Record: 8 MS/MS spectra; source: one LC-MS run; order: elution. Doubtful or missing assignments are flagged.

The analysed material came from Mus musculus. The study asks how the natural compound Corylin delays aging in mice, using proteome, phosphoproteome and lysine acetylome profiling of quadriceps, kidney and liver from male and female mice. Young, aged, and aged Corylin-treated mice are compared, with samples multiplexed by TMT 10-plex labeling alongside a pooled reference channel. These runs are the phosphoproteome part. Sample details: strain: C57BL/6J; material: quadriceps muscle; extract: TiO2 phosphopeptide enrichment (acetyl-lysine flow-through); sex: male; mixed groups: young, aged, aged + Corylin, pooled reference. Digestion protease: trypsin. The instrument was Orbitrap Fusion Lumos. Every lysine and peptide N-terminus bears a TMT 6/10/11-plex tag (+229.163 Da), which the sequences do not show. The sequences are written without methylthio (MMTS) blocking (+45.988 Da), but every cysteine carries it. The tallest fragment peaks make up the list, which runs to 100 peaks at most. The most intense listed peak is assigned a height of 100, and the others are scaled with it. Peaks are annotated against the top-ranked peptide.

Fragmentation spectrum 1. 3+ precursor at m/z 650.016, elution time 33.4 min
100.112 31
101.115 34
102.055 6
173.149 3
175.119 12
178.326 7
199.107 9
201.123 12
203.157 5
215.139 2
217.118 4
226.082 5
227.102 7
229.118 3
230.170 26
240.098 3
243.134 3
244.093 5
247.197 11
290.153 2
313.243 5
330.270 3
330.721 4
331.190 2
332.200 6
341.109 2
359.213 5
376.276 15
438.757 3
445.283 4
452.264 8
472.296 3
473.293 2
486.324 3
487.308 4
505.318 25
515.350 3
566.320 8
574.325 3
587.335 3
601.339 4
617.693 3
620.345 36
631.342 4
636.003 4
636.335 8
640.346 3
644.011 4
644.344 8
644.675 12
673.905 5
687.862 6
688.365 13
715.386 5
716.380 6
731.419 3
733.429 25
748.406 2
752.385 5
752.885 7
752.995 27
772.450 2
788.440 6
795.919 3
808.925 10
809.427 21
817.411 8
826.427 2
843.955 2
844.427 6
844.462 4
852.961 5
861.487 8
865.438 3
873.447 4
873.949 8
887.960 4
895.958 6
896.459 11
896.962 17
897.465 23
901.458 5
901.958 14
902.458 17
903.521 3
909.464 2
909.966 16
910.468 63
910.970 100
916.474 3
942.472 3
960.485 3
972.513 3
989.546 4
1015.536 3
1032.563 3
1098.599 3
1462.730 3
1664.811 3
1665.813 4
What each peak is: y1 +R at 175.119 | y3^2 +QK at 330.721 | y5 +NE at 903.521 | y5^2 at 452.264 | y6 +E at 1032.563 | y7^2 +V at 566.320 | b1 +E at 359.213 | b2 +L at 472.296 | b3 +E at 601.339 | b4 +S at 688.365 | b5 +E at 817.411 | b6 +V at 916.474 | y2-NH3 at 515.350 | y4-NH3 at 772.450 | y6-NH3 at 1015.536 | p-H2O^3 at 644.011 | p-NH3^3 at 644.344 | Imm-E at 102.055 | cleaved tag at 230.170 | p-NH3^3 13C at 644.675
Interpretation: ELESEVENEQKR (about even)

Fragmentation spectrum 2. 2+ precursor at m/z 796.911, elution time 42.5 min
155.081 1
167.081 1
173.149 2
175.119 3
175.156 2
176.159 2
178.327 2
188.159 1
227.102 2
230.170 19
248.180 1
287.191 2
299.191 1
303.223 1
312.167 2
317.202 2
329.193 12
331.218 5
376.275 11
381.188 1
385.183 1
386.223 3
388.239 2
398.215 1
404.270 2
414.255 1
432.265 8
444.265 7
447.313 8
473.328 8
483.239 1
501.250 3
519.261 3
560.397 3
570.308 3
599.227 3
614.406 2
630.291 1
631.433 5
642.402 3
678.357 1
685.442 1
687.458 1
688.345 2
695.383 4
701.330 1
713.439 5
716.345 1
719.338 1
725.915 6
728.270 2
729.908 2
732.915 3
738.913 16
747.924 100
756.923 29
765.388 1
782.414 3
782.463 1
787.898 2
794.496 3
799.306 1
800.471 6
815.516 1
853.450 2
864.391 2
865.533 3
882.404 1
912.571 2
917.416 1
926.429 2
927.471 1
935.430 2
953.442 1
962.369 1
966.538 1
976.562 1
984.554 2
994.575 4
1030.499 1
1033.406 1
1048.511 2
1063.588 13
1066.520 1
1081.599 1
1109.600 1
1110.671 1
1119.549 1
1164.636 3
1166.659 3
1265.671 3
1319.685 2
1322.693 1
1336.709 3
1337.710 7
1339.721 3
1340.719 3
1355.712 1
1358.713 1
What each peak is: y1 +K at 376.275 | y2 +A at 447.313 | y3 +I at 560.397 | y4 +A at 631.433 | y5 +Y at 794.496 | y6 +A at 865.533 | y7 +E at 994.575 | y8 +D at 1109.600 | b1 +S at 317.202 | b3 +S(ph)D at 599.227 | b4 +E at 728.270 | b5 +A at 799.306 | b6 +Y at 962.369 | b7 +A at 1033.406 | y4-NH3 at 614.406 | y7-H2O at 976.562 | b2-H3PO4 at 386.223 | b3-H3PO4 at 501.250 | b4-H3PO4 at 630.291 | b5-H3PO4 at 701.330 | b6-H3PO4 at 864.391 | b7-H3PO4 at 935.430 | b8-H3PO4 at 1048.511 | b9-H3PO4 at 1119.549 | p-H2O^2 at 787.898 | cleaved tag at 230.170
Interpretation: SS(ph)DEAYAIAK (highly likely); alternatively S(ph)SDEAYAIAK (less likely)
Backbone bonds with an ion: 9 of 9 | Protein: Succinate--CoA ligase [ADP-forming] subunit beta, mitochondrial (Sucla2, Q9Z2I9)

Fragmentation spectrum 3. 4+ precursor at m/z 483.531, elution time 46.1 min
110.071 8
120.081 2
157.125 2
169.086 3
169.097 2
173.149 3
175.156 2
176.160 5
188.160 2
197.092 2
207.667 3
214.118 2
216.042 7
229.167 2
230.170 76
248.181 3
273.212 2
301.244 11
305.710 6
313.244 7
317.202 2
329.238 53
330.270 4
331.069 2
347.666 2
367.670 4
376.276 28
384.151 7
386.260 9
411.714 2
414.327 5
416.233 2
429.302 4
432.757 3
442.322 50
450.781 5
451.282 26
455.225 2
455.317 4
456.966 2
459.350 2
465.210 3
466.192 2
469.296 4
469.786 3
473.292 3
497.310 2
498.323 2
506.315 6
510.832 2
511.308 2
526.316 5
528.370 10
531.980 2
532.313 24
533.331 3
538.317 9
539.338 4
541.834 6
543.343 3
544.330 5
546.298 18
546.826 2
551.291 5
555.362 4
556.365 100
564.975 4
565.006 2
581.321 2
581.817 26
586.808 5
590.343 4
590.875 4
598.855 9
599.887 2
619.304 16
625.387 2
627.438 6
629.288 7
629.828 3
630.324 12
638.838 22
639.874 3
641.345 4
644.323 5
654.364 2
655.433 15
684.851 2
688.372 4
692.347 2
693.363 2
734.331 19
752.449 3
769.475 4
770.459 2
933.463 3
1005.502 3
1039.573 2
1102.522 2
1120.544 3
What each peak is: y1 +K at 376.276 | y2 +Y(ph) at 619.304 | y3 +N(deam) at 734.331 | y3^2 at 367.670 | y4^2 +K at 546.298 | y5^2 +A at 581.817 | y6^2 +N at 638.838 | y7^2 +V at 688.372 | b1 +V at 329.238 | b2 +I at 442.322 | b3 +N at 556.365 | b4 +V at 655.433 | b5 +N at 769.475 | y6-NH3^2 at 630.324 | b3-NH3 at 539.338 | b5-NH3 at 752.449 | b7-NH3^2 at 590.875 | a1 at 301.244 | a2 at 414.327 | a3 at 528.370 | a4 at 627.438 | NV internal at 214.118 | AK internal at 429.302 | KN(deam) internal at 473.292 | NAK internal at 543.343 | AKN(deam) internal at 544.330 | Imm-Y(ph) at 216.042 | cleaved tag at 230.170
Interpretation: VINVNAKN(deam)Y(ph)K (highly likely)
Backbone bonds with an ion: 9 of 9 | Protein: Calsequestrin-1 (Casq1, O09165)

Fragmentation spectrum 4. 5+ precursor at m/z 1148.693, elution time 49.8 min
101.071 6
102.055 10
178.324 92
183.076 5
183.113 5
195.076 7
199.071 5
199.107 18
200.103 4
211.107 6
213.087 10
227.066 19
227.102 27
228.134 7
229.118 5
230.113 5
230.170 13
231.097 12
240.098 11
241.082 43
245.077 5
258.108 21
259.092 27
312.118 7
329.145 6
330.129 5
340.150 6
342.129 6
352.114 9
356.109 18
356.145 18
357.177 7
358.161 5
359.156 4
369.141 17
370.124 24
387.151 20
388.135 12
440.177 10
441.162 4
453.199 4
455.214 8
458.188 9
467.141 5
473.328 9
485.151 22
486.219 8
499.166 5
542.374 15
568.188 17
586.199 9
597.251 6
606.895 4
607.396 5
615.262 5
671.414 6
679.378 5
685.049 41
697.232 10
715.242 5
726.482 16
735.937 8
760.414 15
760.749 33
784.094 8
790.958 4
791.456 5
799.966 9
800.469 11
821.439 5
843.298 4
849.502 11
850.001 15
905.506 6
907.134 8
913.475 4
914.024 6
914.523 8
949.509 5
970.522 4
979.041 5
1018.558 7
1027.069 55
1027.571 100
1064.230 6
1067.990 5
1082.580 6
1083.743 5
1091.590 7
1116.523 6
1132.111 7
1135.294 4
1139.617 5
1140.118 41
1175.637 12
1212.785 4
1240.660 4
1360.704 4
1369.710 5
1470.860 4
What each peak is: y2 +PK at 473.328 | y4 +PR at 726.482 | y5 +K at 1083.743 | y5^2 at 542.374 | y6 +E at 1212.785 | y6^2 at 606.895 | y7^2 +E at 671.414 | y8 +E at 1470.860 | y8^2 at 735.937 | y9^2 +Q at 799.966 | y10^2 +V at 849.502 | y11^2 +E at 914.024 | y9-H2O^2 at 790.958 | y9-NH3^2 at 791.456 | y11-NH3^2 at 905.506 | Imm-Q at 101.071 | Imm-E at 102.055 | cleaved tag at 230.170 | y6^2 13C at 607.396 | y9^2 13C at 800.469 | y10^2 13C at 850.001 | y11^2 13C at 914.523
Interpretation: MS(ph)DEET(ph)EQVEEQY(ph)EEEEEAQEEEVQEEEEVQEEEKPRPK (less likely)

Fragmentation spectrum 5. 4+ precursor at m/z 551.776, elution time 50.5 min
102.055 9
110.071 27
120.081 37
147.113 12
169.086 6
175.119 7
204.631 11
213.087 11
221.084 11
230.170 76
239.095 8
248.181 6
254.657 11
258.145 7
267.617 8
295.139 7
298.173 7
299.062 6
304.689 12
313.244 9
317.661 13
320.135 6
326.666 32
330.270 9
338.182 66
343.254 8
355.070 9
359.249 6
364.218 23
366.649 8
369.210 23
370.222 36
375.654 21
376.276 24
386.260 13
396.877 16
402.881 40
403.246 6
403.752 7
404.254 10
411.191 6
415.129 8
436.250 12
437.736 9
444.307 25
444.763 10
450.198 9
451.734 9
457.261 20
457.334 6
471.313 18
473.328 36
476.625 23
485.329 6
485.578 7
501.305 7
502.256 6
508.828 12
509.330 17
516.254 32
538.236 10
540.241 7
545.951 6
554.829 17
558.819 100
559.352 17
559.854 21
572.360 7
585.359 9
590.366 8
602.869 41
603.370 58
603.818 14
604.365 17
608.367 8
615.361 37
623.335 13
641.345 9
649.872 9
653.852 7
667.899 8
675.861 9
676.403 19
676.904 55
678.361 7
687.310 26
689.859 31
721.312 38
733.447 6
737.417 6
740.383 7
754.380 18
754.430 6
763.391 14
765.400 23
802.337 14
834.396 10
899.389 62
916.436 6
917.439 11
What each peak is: y1 +R at 175.119 | y2 +Y at 338.182 | y4 +SD at 540.241 | y5 +F at 687.310 | y6 +D at 802.337 | y7 +P at 899.389 | y7^2 at 450.198 | y9^2 +KV at 678.361 | b2^2 +S(ph)H at 267.617 | b4^2 +TD at 375.654 | b6^2 +VK at 603.818 | b6^3 at 402.881 | b2-H3PO4 at 436.250 | b4-H3PO4^2 at 326.666 | b4-H2O^2 at 366.649 | b6-H3PO4^2 at 554.829 | b7-H3PO4^2 at 604.365 | DVK internal at 572.360 | Imm-H at 110.071 | Imm-F at 120.081 | cleaved tag at 230.170
Interpretation: S(ph)HTDVKVPDFSDYR (highly likely); alternatively SHT(ph)DVKVPDFSDYR (less likely)
Backbone bonds with an ion: 10 of 13 | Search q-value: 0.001 | Protein: Cytochrome b-c1 complex subunit Rieske, mitochondrial (Uqcrfs1, Q9CR68) | Peptide ends: one end was not made by the enzyme

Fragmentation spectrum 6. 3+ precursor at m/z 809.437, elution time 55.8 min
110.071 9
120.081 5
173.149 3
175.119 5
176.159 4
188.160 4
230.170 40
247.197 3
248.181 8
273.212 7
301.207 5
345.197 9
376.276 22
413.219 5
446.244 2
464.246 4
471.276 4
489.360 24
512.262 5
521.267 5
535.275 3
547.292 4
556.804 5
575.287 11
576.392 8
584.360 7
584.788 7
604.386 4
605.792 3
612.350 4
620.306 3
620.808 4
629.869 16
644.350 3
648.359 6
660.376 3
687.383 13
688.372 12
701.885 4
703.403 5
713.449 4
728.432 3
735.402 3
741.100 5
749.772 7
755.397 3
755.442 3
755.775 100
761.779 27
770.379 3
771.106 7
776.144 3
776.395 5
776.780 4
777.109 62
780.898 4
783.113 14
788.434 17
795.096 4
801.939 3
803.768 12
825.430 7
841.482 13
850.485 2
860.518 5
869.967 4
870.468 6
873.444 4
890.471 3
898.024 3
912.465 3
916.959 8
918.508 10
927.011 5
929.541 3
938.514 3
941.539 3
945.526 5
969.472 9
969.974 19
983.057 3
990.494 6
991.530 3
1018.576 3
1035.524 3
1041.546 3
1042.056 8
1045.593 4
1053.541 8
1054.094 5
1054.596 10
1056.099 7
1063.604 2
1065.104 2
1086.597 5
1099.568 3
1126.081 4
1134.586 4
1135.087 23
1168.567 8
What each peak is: y1 +K at 376.276 | y2 +L at 489.360 | y3 +D at 604.386 | y6 +GQE at 918.508 | y9^2 +ALR at 629.869 | y10^2 +D at 687.383 | y13^2 +HLD at 869.967 | y16^2 +TQ(deam)L at 1041.546 | b1 +D at 345.197 | b2 +T at 446.244 | b3 +Q(deam) at 575.287 | b4 +L at 688.372 | b5 +H at 825.430 | b5^2 at 413.219 | b6 +L at 938.514 | b7 +D at 1053.541 | b8 +D at 1168.567 | b8^2 at 584.788 | b9^2 +A at 620.306 | b15^2 at 969.472 | b7-H2O at 1035.524 | a3 at 547.292 | a4 at 660.376 | p-NH3^3 at 803.768 | Imm-H at 110.071 | cleaved tag at 230.170 | b9^2 13C at 620.808 | y13^2 13C at 870.468 | b15^2 13C at 969.974 | y16^2 13C at 1042.056
Interpretation: DTQ(deam)LHLDDALRGQEDLK (almost certain)
Backbone bonds with an ion: 13 of 16 | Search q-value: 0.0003

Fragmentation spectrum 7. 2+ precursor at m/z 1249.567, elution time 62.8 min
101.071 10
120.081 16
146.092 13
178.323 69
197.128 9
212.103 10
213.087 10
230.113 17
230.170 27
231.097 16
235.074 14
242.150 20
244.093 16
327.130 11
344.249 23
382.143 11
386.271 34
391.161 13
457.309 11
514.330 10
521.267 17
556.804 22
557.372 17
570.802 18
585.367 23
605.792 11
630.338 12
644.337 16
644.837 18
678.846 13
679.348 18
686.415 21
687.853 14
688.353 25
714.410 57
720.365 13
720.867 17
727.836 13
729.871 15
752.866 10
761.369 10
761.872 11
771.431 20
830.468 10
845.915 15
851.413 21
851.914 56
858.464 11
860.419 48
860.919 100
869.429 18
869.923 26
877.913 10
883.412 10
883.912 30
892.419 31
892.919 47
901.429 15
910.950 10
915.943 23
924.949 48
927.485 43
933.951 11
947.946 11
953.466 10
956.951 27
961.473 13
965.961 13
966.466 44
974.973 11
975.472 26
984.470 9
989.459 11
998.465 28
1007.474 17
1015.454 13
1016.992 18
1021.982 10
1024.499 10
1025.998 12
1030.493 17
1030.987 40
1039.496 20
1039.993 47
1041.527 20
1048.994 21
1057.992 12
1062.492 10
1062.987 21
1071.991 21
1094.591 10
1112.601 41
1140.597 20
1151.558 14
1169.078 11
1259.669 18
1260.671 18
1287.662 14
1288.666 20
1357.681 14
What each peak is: b1 +R at 386.271 | b2 +A at 457.309 | b3 +G at 514.330 | b4 +A at 585.367 | b5 +E at 714.410 | b6 +G at 771.431 | b7 +S at 858.464 | y2-H2O at 242.150 | b8-H3PO4 at 927.485 | b9-H3PO4 at 1041.527 | b10-H3PO4 at 1140.597 | b10-H3PO4^2 at 570.802 | b11-H3PO4 at 1287.662 | b11-H3PO4^2 at 644.337 | b12-H3PO4^2 at 687.853 | b12-H2O^2 at 727.836 | b13-H3PO4^2 at 761.369 | b15-H3PO4^2 at 892.419 | a4 at 557.372 | a5 at 686.415 | a7 at 830.468 | Imm-Q at 101.071 | Imm-F at 120.081 | cleaved tag at 230.170 | b11-H3PO4^2 13C at 644.837 | b13-H3PO4^2 13C at 761.872 | b15-H3PO4^2 13C at 892.919 | b11-H3PO4 13C at 1288.666
Interpretation: RAGAEGSS(ph)NVFSM(ox)FDQTQIQ (highly likely)
Backbone bonds with an ion: 7 of 19 | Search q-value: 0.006 | Protein: Myosin regulatory light chain 11 (Myl11, P97457) | Peptide ends: one end was not made by the enzyme

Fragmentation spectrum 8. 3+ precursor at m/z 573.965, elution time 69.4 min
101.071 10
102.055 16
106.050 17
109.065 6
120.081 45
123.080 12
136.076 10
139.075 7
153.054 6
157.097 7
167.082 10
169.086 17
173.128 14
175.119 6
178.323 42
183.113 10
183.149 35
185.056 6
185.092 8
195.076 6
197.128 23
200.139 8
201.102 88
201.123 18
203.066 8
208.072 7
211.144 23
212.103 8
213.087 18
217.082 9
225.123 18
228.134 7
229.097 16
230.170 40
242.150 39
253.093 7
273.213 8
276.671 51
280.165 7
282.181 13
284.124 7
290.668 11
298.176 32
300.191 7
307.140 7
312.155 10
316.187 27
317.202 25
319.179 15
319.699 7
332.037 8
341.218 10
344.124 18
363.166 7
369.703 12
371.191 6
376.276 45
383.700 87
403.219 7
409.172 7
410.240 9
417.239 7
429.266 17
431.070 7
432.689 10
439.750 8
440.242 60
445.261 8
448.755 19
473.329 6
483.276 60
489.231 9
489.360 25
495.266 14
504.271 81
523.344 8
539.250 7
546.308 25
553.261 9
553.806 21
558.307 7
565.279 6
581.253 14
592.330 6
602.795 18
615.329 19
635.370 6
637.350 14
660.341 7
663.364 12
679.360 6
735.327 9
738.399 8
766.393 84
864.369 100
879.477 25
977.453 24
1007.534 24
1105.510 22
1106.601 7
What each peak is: y1 +S at 106.050 | y3 +PL at 316.187 | y4 +S at 403.219 | b1 +S at 317.202 | b3 +PS(ph) at 581.253 | b5 +PG at 735.327 | b6 +E at 864.369 | b7 +L at 977.453 | b8 +Q at 1105.510 | y2-H2O at 201.123 | y3-H2O at 298.176 | b3-H3PO4 at 483.276 | b5-H3PO4 at 637.350 | b6-H3PO4 at 766.393 | b7-H3PO4 at 879.477 | b8-H3PO4 at 1007.534 | b9-H3PO4 at 1106.601 | a3 at 553.261 | VLS-H2O internal at 282.181 | PGE internal at 284.124 | VLS internal at 300.191 | LQV internal at 341.218 | ELQ internal at 371.191 | Imm-Q at 101.071 | Imm-E at 102.055 | cleaved tag at 230.170
Interpretation: SPS(ph)PGELQVLSPLS (almost certain)
Backbone bonds with an ion: 9 of 13 | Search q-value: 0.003 | Protein: Synaptopodin 2-like protein (Synpo2l, Q8BWB1) | Peptide ends: one end was not made by the enzyme